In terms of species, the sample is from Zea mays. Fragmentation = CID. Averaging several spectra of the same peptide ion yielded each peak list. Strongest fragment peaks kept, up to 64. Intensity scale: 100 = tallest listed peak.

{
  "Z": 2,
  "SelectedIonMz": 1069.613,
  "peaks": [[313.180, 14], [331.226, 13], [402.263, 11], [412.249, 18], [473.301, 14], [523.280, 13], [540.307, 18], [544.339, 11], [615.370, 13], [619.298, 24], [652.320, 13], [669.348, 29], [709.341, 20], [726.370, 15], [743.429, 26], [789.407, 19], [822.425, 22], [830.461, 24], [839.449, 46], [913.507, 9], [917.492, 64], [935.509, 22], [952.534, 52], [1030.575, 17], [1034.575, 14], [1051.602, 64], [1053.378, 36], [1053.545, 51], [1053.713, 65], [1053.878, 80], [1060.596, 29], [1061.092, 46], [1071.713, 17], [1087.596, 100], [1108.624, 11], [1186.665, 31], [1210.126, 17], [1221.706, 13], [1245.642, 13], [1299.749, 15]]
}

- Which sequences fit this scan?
  QLAVQEGLLVGISSGAAAAAAIK
ID confidence: secure

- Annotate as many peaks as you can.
  331.226 y3 +AIK, 402.263 y4 +A, 473.301 y5 +A, 544.339 y6 +A, 615.370 y7 +A, 743.429 y9 +GA, 830.461 y10 +S, 917.492 y11 +S, 1030.575 y12 +I, 1087.596 y13 +G, 1186.665 y14 +V, 1299.749 y15 +L, 913.507 y20++, 313.180 b3 +QLA, 412.249 b4 +V, 540.307 b5 +Q, 669.348 b6 +E, 726.370 b7 +G, 839.449 b8 +L, 952.534 b9 +L, 1051.602 b10 +V, 1108.624 b11 +G, 1221.706 b12 +I, 523.280 b5-NH3, 652.320 b6-NH3, 709.341 b7-NH3, 822.425 b8-NH3, 935.509 b9-NH3, 1034.575 b10-NH3, 1060.596 p-H2O++, 1061.092 p-NH3++

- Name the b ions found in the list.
  b3, b4, b5, b6, b7, b8, b9, b10, b11 and b12.

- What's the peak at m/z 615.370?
  m/z 615.370 is due to y7, that is, the last 7 residues (AAAAAIK), charge 1+.